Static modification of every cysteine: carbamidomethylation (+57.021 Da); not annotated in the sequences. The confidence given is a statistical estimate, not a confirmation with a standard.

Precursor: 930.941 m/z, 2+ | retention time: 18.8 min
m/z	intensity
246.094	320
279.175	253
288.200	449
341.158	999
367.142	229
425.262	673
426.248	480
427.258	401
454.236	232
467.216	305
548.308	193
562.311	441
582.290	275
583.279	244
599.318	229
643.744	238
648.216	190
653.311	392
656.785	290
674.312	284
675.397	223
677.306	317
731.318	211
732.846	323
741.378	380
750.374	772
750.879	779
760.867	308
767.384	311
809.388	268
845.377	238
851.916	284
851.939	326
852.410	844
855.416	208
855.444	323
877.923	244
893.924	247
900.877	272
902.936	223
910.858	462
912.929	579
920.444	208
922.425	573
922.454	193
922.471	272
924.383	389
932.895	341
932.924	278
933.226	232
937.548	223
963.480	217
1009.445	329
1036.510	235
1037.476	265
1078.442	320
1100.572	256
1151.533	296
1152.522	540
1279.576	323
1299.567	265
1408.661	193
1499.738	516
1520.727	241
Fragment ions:
| m/z | ion |
|---|---|
| 288.200 | y2 |
| 425.262 | y3 |
| 562.311 | y4 |
| 675.397 | y5 |
| 922.471 | y7 |
| 1036.510 | y8 |
| 1151.533 | y9 |
| 1279.576 | y10 |
| 1520.727 | y12 |
| 760.867 | y12^2 |
| 341.158 | b3 |
| 454.236 | b4 |
| 582.290 | b5 |
| 1299.567 | b11 |
| 845.377 | y13-NH3^2 |
| 893.924 | y14-NH3^2 |
| 426.248 | a4 |
| 922.425 | precursor-NH3^2 |
Match: GPWLQQDNCSLHHLR
Conf.: near certain
Mods: only the fixed ones
Theoretical neutral mass: 1859.8849 Da
Backbone bonds with an ion: 10 of 14
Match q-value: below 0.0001

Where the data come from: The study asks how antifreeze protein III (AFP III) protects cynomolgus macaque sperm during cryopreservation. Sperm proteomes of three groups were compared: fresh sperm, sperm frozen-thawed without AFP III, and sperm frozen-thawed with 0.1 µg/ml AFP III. Recorded for this sample: organism: Macaca fascicularis; material: sperm. Digestion protease: trypsin. Instrument: timsTOF Pro.